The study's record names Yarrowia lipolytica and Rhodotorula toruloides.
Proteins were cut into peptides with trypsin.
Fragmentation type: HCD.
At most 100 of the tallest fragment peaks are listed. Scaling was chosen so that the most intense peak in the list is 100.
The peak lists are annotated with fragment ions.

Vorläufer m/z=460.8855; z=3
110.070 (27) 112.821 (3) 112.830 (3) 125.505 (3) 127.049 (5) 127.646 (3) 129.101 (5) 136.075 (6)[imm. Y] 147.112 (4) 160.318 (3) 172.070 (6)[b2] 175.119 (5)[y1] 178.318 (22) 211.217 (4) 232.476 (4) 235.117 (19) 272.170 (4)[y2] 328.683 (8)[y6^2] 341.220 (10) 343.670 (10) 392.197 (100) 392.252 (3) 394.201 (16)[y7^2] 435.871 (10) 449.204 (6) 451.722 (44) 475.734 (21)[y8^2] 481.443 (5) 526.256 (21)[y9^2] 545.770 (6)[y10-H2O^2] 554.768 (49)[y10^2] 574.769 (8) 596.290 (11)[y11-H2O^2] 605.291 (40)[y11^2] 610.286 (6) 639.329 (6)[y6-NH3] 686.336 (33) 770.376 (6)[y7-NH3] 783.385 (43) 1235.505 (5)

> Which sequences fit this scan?
GNTGTYMGGNRPR (prob. 99%)

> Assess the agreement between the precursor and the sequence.
Calculated m/z 460.8861 implies an error of -1.3 ppm.